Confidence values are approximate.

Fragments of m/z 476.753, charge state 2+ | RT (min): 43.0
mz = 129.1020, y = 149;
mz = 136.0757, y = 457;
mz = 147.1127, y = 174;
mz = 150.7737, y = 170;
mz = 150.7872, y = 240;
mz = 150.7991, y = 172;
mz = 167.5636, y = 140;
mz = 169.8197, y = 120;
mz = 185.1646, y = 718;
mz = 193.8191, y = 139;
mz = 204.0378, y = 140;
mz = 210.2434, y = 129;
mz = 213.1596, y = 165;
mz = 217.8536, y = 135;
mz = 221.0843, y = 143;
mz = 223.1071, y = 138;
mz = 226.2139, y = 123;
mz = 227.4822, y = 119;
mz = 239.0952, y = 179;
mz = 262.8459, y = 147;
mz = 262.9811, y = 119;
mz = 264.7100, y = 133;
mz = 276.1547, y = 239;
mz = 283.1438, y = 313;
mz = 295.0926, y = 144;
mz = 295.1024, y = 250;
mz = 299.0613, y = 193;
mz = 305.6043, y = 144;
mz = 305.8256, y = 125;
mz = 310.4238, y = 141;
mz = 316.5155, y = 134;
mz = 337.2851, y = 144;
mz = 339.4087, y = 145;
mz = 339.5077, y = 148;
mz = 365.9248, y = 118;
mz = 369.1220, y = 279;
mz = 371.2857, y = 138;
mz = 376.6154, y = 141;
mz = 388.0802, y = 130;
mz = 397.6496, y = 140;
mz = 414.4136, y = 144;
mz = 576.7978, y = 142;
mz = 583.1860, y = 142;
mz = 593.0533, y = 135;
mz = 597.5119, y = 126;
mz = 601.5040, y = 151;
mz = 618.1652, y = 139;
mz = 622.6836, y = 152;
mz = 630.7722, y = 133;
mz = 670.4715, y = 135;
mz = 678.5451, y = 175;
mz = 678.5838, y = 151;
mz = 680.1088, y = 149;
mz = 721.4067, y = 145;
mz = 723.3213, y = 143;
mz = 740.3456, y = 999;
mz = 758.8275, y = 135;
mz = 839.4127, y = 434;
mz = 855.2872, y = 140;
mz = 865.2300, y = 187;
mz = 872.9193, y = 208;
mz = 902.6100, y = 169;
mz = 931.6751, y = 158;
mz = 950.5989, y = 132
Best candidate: IVDVSYEK
Chance of being right: 0.90
Runners-up: none found
Monoisotopic mass: 951.4913 Da
Explained intensity: 29%
Bond coverage: 4 of 7
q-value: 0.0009
Protein match: Uncharacterized protein (CHLRE_06g278211v5, A8J8Z0)
Position in protein: 117-124
Protein's organism: Chlamydomonas reinhardtii
Residues the ladder does not order: D3-Y6
Peak assignments:
  129.1020 y1-H2O
  136.0757 Imm-Y
  147.1127 y1
  185.1646 a2
  213.1596 b2
  276.1547 y2
  723.3213 y6-NH3
  740.3456 y6
  839.4127 y7

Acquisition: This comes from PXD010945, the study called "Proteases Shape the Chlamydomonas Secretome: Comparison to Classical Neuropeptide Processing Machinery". The sample was sourced from Chlamydomonas reinhardtii. Recorded for this sample: material: soluble secretome of mating gametes; extract: SDS-PAGE gel slice, tryptic digest. Peptides were generated by digestion with trypsin. Measured on Orbitrap Fusion.